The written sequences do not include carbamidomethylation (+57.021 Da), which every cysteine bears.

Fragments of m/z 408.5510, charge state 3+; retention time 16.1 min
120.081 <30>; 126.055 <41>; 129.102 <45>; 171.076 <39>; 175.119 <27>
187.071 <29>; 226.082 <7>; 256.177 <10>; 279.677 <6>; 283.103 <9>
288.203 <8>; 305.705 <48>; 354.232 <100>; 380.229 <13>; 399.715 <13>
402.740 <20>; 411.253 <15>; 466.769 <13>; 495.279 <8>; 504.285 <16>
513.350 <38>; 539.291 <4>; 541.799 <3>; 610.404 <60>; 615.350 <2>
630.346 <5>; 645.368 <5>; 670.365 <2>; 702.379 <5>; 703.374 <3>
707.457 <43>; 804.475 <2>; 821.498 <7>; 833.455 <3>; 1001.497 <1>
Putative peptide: ESGENPPPKLR
Estimated probability: 99%
Also possible: nothing close
Precursor mass error: +0.5 ppm; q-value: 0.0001; Protein's organism: Homo sapiens
Peaks accounted for:
| m/z | ion |
|---|---|
| 175.12 | y1 |
| 187.07 | internal GE |
| 288.20 | y2 |
| 305.71 | y5^2 |
| 354.23 | y6^2 |
| 402.74 | y7-17^2 |
| 411.25 | y7^2 |
| 466.77 | y8-18^2 |
| 495.28 | y9-18^2 |
| 504.29 | y9^2 |
| 513.35 | y4 |
| 539.29 | y10-17^2 |
| 610.40 | y5 |
| 707.46 | y6 |
| 804.48 | y7-17 |
| 821.50 | y7 |

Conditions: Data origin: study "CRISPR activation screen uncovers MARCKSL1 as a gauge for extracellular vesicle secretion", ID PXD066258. The sample derives from Homo sapiens. Protease for the digest: trypsin. Fragmentation technique: HCD.